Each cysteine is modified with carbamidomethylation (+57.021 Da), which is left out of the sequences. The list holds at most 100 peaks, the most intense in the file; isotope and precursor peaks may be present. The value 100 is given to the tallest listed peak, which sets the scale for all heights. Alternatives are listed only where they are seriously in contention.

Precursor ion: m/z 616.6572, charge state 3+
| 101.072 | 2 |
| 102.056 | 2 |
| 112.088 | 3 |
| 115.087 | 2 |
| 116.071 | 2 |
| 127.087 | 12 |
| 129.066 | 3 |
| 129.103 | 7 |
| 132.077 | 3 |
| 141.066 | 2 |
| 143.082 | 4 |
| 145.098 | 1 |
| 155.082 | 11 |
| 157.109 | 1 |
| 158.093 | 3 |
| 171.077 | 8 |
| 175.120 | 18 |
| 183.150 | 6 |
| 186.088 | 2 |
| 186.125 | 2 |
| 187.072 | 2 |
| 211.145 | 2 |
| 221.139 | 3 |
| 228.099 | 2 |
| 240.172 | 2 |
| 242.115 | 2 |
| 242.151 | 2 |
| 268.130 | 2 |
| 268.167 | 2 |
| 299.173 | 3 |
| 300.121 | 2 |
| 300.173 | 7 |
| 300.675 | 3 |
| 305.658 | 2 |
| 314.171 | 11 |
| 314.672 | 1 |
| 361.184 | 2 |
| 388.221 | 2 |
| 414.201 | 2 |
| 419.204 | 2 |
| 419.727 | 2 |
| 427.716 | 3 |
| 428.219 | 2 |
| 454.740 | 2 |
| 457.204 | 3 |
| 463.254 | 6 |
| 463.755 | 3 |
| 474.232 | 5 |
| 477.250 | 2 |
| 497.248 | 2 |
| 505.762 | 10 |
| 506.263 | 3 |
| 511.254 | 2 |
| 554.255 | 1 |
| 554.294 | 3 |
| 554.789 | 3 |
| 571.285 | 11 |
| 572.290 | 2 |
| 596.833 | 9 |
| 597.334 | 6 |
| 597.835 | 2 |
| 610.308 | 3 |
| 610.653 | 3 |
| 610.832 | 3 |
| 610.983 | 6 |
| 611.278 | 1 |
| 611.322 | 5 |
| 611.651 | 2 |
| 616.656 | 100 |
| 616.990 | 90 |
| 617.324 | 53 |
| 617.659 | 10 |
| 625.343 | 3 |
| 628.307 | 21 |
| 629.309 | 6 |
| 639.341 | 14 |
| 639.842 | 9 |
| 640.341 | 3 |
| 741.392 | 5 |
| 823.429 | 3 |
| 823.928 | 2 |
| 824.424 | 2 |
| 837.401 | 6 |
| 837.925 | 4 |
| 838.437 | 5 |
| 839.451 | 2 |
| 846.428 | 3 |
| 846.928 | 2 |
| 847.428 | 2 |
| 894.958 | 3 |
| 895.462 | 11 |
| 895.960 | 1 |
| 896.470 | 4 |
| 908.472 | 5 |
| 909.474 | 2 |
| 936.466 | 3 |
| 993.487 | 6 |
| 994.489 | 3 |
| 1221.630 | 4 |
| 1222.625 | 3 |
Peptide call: RGARGEP[+15.9949]GGVGPIGPP[+15.9949]GER 85%
Mass error: +5.4 ppm | Bond coverage: 13 of 18 | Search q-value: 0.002 | From protein: Collagen alpha-1(II) chain (COL2A1, P02458) | Residues: 491-509
Peak annotations: 101.072 = GA-CO internal; 102.056 = immonium E; 112.088 = immonium R-NH3; 127.087 = GP-CO internal; 129.066 = GA internal; 143.082 = P[+15.9949]G-CO internal; 155.082 = GP internal; 157.109 = y1-H2O+; 158.093 = y1-NH3+; 171.077 = P[+15.9949]G internal; 175.120 = y1+; 183.150 = PI-CO internal; 187.072 = GE internal; 211.145 = PI internal; 221.139 = b4++; 228.099 = P[+15.9949]GG internal; 268.130 = GPP[+15.9949] internal; 268.167 = GPI internal; 300.121 = GEP[+15.9949] internal; 305.658 = b6-NH3++; 314.171 = b6++; 314.672 = b6++ isotope; 361.184 = y3+; 419.204 = b9-NH3++; 419.727 = y8++; 427.716 = b9++; 428.219 = b9++ isotope; 457.204 = y4-NH3+; 474.232 = y4+; 477.250 = b10++; 497.248 = b11-NH3++; 505.762 = b11++; 506.263 = b11++ isotope; 554.255 = y5-NH3+; 554.294 = b12++; 554.789 = y12++; 571.285 = y5+; 572.290 = y5+ isotope; 610.308 = b6-NH3+; 610.653 = precursor-H2O+++; 610.832 = b13++; 610.983 = precursor-NH3+++; 611.278 = y6-NH3+; 611.322 = precursor-NH3+++ isotope; 611.651 = precursor-NH3+++ 2nd isotope; 616.656 = precursor+++; 616.990 = precursor+++ isotope; 617.324 = precursor+++ 2nd isotope; 617.659 = precursor+++ 3rd isotope; 628.307 = y6+; 629.309 = y6+ isotope; 639.341 = b14++; 639.842 = b14++ isotope; 640.341 = b14++ 2nd isotope; 741.392 = y7+; 837.401 = b9-NH3+; 838.437 = y8+; 846.428 = y18++; 846.928 = y18++ isotope; 847.428 = y18++ 2nd isotope; 895.462 = y9+; 896.470 = y9+ isotope; 936.466 = b10-NH3+; 993.487 = b11-NH3+; 994.489 = b11-NH3+ isotope; 1221.630 = y13+; 1222.625 = y13+ isotope

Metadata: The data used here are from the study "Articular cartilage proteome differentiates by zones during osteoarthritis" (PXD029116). Organism: Homo sapiens. Sample details: material: articular cartilage; extract: superficial zone. Peptides were generated by digestion with trypsin. Instrument: Q Exactive.